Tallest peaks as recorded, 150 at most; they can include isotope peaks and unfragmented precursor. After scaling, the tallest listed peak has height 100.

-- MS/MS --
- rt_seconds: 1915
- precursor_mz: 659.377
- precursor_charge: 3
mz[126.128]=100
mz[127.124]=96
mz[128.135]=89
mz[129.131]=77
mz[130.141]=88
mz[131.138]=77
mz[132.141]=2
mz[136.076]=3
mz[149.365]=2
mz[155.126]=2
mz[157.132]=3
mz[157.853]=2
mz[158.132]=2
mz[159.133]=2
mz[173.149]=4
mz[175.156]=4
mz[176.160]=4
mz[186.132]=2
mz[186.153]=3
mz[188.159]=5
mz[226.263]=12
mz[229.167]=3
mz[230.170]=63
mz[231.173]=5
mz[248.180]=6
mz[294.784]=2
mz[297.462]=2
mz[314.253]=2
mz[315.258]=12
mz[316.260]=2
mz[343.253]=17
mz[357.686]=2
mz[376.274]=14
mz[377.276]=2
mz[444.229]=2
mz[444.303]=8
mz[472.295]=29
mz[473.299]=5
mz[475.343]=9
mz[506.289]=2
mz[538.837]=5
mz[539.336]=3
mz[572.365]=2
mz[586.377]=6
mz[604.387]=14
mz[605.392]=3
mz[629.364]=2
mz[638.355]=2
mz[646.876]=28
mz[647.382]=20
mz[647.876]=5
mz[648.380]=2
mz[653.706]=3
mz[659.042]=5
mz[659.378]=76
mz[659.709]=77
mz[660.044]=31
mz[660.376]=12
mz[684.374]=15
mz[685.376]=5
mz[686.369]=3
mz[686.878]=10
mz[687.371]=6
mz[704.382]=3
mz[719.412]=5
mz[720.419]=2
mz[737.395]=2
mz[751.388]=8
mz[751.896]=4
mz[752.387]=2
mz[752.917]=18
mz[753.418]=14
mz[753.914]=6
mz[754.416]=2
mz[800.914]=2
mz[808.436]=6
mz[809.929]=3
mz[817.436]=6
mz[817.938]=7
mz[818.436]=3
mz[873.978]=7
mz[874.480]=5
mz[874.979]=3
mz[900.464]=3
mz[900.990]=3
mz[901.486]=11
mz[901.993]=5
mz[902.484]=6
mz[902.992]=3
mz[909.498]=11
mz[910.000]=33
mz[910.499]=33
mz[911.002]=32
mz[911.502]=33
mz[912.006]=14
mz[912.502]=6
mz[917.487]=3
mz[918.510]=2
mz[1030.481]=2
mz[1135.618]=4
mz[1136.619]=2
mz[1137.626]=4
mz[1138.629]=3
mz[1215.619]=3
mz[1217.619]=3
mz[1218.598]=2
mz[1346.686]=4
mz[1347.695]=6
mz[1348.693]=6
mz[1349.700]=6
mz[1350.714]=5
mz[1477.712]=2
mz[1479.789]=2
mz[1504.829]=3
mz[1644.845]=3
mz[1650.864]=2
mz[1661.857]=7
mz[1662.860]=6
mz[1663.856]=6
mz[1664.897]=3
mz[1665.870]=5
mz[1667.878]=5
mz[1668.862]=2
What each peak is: [(376.274, "y1+"), (475.343, "y2+"), (604.387, "y3+"), (719.412, "y4+"), (538.837, "y5++"), (646.876, "y7++"), (704.382, "y8++"), (1504.829, "y9+"), (752.917, "y9++"), (817.436, "y10++"), (343.253, "b1+"), (472.295, "b2+"), (684.374, "b4+"), (629.364, "b7++"), (686.878, "b8++"), (751.388, "b9++"), (800.914, "b10++"), (586.377, "y3-H2O+"), (638.355, "y7-NH3++"), (808.436, "y10-H2O++"), (315.258, "a1+"), (444.303, "a2+"), (653.706, "p-NH3+++"), (659.378, "p+++"), (230.170, "whole tag"), (126.128, "tag reporter"), (127.124, "tag reporter"), (128.135, "tag reporter"), (129.131, "tag reporter"), (130.141, "tag reporter"), (131.138, "tag reporter"), (132.141, "tag reporter 13C"), (231.173, "whole tag 13C"), (316.260, "a1+ 13C"), (377.276, "y1+ 13C"), (473.299, "b2+ 13C"), (539.336, "y5++ 13C"), (605.392, "y3+ 13C"), (647.382, "y7++ 13C"), (659.709, "p+++ 13C"), (660.044, "p+++ 13C2"), (660.376, "p+++ 13C3"), (685.376, "b4+ 13C"), (720.419, "y4+ 13C"), (751.896, "b9++ 13C"), (753.418, "y9++ 13C"), (753.914, "y9++ 13C2"), (754.416, "y9++ 13C3"), (817.938, "y10++ 13C"), (818.436, "y10++ 13C2")]
Leading candidate: (tmt)-IEPDSEK(tmt)DEVK(tmt)
Estimated probability: 0.99
Mods: a TMT 6/10/11-plex tag on the N-terminus, a TMT 6/10/11-plex tag on K7 and a TMT 6/10/11-plex tag on K11
Chemical formula: C78[13C]12H149N16[15N]3O29
Calculated monoisotopic mass: 1975.1082 Da
Matched intensity: 73%
Bonds covered: 9 of 10
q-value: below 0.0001
Protein: Nucleosome-remodeling factor subunit BPTF (BPTF, Q12830)
Protein's organism: Homo sapiens

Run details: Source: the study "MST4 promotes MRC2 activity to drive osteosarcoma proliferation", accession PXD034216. This sample is of Homo sapiens origin. Experimental condition: strain: SaOS-2; material: osteosarcoma cells; tmt mix: MST4 overexpression and empty vector control, three replicates each. Proteins were digested with trypsin. Spectra from Orbitrap Fusion, fragmentation method HCD.